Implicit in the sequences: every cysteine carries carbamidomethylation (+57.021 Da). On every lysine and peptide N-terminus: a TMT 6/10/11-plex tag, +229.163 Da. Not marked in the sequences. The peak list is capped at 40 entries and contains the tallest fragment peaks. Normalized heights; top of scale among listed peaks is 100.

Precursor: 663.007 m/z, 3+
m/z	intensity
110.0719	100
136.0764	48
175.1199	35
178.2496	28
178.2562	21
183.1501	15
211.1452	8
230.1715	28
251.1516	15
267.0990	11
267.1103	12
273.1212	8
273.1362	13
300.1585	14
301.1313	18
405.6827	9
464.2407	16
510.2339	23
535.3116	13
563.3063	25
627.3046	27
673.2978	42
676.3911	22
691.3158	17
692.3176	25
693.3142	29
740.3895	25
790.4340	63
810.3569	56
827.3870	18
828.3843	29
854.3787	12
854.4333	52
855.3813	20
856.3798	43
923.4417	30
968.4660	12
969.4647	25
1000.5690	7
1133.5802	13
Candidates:
1. M[Oxidation]SYLNPLIHYGYDR [99%]
Chemical formula: C88[13C]4H136N21[15N]O25S; Calculated mass: 1985.9872 Da; Backbone bonds with an ion: 9 of 13; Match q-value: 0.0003; Protein match: Tryptophan synthase alpha chain (trpA, B8FVH7); Precursor neutral mass: 1985.999 Da
What each peak is: 110.0719 -> immonium H, 136.0764 -> immonium Y, 175.1199 -> y1, 183.1501 -> int(PL-CO), 211.1452 -> int(PL), 230.1715 -> tag ion, 251.1516 -> int(IH), 273.1212 -> y2-NH3, 273.1362 -> int(HY-CO), 301.1313 -> int(HY), 405.6827 -> y6++, 464.2407 -> b2, 510.2339 -> y4, 563.3063 -> b3-CH4SO, 627.3046 -> b3, 673.2978 -> y5, 676.3911 -> b4-CH4SO, 740.3895 -> b4, 790.4340 -> b5-CH4SO, 810.3569 -> y6, 854.4333 -> b5, 923.4417 -> y7, 1000.5690 -> b7-CH4SO, 1133.5802 -> y9

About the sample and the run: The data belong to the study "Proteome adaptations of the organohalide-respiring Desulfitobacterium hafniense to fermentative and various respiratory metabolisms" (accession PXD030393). Species of origin: Desulfitobacterium hafniense DCB-2. Conditions of this sample: strain: DCB-2; material: cells; extract: OFF-Gel peptide fraction; fraction: 09. The digest was prepared with trypsin. Instrument = Orbitrap Fusion Lumos; fragmentation = HCD.